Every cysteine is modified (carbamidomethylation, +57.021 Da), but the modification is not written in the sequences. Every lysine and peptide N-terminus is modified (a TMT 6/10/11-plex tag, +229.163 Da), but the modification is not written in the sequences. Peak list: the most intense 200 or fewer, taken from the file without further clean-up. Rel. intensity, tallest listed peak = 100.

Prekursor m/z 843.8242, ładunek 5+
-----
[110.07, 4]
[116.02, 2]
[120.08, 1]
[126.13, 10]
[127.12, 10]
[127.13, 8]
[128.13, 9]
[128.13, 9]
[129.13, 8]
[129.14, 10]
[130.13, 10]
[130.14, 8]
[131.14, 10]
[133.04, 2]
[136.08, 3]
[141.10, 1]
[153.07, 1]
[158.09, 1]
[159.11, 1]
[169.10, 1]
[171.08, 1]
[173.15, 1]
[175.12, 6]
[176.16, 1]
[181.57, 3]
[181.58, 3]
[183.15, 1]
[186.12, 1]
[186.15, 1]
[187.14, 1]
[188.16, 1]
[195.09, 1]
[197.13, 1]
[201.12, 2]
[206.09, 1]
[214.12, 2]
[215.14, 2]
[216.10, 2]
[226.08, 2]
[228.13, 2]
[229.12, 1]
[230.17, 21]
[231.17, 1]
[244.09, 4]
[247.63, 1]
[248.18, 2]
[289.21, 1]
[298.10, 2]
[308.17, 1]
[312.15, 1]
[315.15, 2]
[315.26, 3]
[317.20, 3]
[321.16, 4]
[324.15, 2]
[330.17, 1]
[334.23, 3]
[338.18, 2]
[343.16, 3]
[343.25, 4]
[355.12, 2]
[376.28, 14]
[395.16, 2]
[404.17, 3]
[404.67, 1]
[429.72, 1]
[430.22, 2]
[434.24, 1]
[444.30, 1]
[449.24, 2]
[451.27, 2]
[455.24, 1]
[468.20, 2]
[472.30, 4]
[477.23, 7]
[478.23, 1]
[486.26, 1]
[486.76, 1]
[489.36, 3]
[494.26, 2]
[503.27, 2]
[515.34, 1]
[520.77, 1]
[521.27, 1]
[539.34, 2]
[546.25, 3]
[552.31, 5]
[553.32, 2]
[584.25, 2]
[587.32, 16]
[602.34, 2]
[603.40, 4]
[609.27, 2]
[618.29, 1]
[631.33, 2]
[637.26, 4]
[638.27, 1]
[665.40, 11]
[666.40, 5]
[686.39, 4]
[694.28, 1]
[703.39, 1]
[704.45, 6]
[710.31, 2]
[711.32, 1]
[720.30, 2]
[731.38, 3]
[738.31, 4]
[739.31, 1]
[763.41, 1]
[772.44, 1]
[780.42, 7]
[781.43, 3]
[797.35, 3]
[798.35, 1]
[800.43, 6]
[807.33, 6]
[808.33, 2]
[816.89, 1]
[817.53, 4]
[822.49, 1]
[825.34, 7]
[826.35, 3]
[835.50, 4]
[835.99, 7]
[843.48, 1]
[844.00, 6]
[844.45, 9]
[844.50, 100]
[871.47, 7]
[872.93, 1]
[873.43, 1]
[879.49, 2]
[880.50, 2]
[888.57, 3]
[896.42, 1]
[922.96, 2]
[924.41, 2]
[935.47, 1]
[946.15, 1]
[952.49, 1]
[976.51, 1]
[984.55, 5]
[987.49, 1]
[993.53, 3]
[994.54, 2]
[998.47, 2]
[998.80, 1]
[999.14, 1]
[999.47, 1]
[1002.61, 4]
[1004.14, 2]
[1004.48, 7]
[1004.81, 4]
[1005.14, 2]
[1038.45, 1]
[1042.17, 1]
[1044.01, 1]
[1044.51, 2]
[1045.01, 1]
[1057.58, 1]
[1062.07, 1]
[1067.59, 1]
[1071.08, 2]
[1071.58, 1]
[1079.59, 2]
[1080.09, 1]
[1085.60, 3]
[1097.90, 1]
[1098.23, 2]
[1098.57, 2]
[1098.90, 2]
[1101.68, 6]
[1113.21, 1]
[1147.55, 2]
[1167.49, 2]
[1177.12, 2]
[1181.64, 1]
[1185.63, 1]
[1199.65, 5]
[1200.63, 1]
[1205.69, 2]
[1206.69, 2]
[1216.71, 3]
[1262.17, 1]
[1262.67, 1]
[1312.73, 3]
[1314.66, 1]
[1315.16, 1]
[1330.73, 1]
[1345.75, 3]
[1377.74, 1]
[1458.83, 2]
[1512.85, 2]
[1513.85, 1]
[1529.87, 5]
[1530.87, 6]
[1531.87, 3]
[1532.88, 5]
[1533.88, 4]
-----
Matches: {"SCCTSVNEVICHGIPDRRPLQEGDIVNVDITLYR": 0.90}
Modified residues: only the fixed ones
Chemical formula: C175[13C]4H293N52[15N]O58S3
Calculated mass: 4214.0874 Da
Share of listed intensity explained: 39%
Measured neutral mass: 4214.085 Da
Residues the ladder does not order: V9-I10, C11-E22, G23-D24, I25-V26
Labelled peaks: 175.12 y1, 338.18 y2, 451.27 y3, 552.31 y4, 665.40 y5, 780.42 y6, 879.49 y7, 993.53 y8, 1205.69 y10, 1377.74 y12, 946.15 y24(3+), 1097.90 y28(3+), 317.20 b1, 477.23 b2, 637.26 b3, 738.31 b4, 825.34 b5, 924.41 b6, 1038.45 b7, 1167.49 b8, 1004.14 b24(3+), 158.09 y1-NH3, 321.16 y2-NH3, 434.24 y3-NH3, 976.51 y8-NH3, 720.30 b4-H2O, 807.33 b5-H2O, 289.21 a1, 449.24 a2, 609.27 a3, 710.31 a4, 797.35 a5, 896.42 a6, 308.17 int HGI, 312.15 int DIT-H2O, 330.17 int DIT, 343.16 int VNE, 355.12 int CHG, 468.20 int ICHG, 110.07 imm. H, 133.04 imm. C(cam), 136.08 imm. Y, 230.17 tag ion, 126.13 reporter ion, 127.12 reporter ion, 127.13 reporter ion, 128.13 reporter ion, 128.13 reporter ion, 129.13 reporter ion, 129.14 reporter ion, 130.13 reporter ion, 130.14 reporter ion, 131.14 reporter ion, 231.17 tag ion iso1, 478.23 b2 iso1, 553.32 y4 iso1, 638.27 b3 iso1, 666.40 y5 iso1, 711.32 a4 iso1, 739.31 b4 iso1, 781.43 y6 iso1, 798.35 a5 iso1, 808.33 b5-H2O iso1, 826.35 b5 iso1, 880.50 y7 iso1, 994.54 y8 iso1, 1098.23 y28(3+) iso1, 1098.57 y28(3+) iso2, 1098.90 y28(3+) iso3, 1206.69 y10 iso1

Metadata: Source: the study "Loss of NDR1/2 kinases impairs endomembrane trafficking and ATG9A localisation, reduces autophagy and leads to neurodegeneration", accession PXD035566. The specimen is from Mus musculus. Sample conditions: strain: C57BL/6J background; material: hippocampus; time: postnatal day 20; extract: total proteome (phospho-enrichment flow-through), high-pH reversed-phase fraction; tmt mix: 5 control and 5 Ndr1/2 double knockout hippocampi; fraction: high-pH fraction 4. The digestion used trypsin. Acquisition: HCD on Orbitrap Eclipse.